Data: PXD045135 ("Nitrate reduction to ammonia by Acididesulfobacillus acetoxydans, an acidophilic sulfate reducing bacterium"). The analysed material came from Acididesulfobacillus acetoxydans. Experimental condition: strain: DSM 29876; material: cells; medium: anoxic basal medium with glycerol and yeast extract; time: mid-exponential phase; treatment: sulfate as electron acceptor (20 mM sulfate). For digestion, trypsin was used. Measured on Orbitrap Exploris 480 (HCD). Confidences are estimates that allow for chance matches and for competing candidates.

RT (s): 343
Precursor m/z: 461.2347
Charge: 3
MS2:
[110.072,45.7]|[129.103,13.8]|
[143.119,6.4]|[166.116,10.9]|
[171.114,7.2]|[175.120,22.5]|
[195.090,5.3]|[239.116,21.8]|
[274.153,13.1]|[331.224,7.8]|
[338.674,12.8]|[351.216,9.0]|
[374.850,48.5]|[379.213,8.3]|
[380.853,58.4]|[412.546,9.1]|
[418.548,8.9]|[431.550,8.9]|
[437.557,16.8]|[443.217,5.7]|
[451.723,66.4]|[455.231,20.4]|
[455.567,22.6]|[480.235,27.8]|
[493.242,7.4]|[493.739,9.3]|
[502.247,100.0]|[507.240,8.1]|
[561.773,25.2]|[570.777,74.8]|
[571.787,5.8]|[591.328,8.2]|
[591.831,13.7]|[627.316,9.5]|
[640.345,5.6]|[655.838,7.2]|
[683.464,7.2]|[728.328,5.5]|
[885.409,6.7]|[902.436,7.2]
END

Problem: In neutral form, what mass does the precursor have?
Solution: 1380.682 Da, the result of (m/z minus 1.00728) times 3.

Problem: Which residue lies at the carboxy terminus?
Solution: R, arginine.

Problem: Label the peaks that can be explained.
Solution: 110.072 (imm H), 143.119 (int GI-CO), 166.116 (y2++), 171.114 (int GI), 175.120 (y1), 239.116 (int HT), 274.153 (y4++), 331.224 (y2), 338.674 (y5++), 351.216 (a4), 379.213 (b4), 380.853 (y9+++), 418.548 (y10+++), 437.557 (y11+++), 443.217 (y7-NH3++), 451.723 (y7++), 455.231 (prec-H2O+++), 455.567 (prec-NH3+++), 493.242 (y8-H2O++), 493.739 (y8-NH3++), 502.247 (y8++), 561.773 (y9-H2O++), 570.777 (y9++), 627.316 (y10++), 655.838 (y11++), 728.328 (int PEESER), 885.409 (y7-NH3), 902.436 (y7)

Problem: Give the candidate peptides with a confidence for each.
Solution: AGIHTPEESERR
Estimated confidence: near certain, 99%